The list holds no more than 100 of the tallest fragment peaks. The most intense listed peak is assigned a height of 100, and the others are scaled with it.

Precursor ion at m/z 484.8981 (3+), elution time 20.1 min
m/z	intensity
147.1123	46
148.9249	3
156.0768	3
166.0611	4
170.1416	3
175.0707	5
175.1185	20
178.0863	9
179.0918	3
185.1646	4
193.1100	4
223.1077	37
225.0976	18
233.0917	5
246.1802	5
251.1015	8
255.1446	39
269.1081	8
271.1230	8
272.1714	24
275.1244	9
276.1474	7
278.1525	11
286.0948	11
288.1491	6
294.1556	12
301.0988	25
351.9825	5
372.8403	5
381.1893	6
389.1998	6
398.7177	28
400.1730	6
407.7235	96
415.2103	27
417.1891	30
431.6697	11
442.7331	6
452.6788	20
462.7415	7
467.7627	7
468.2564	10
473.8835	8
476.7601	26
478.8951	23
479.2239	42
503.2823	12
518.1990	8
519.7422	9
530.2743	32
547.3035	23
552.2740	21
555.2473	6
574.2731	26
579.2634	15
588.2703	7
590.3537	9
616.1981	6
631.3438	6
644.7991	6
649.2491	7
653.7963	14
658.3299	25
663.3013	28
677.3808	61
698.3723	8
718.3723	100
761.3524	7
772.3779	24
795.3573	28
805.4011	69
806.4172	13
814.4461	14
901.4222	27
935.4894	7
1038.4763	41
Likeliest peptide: MRELQNEHHMK
P(correct): 99%
Competing matches: nothing close
Elemental formula: C59H97N21O18S2 | Monoisotopic mass: 1451.6762 Da | Precursor mass error: -2.6 ppm | Matched intensity: 36% | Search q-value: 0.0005 | Neutral mass: 1451.672 Da | Stretches of unproven order: M1-R2
Labelled peaks:
* 147.1123 = y(1)
* 278.1525 = y(2)
* 415.2103 = y(3)
* 552.2740 = y(4)
* 795.3573 = y(6)
* 288.1491 = b(2)
* 417.1891 = b(3)
* 530.2743 = b(4)
* 658.3299 = b(5)
* 772.3779 = b(6)
* 901.4222 = b(7)
* 1038.4763 = b(8)
* 519.7422 = b(8)^2+
* 588.2703 = b(9)^2+
* 653.7963 = b(10)^2+
* 663.3013 = y(5)-18
* 574.2731 = y(9)-18^2+
* 271.1230 = b(2)-17
* 579.2634 = b(9)-18^2+
* 389.1998 = a(3)
* 478.8951 = p-18^3+
* 479.2239 = p-17^3+

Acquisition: Material from Arabidopsis thaliana was analysed. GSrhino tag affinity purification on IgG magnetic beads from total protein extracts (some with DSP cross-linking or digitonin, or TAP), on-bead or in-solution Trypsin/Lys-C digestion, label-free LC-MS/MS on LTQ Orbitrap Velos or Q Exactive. The peptides result from digestion with trypsin.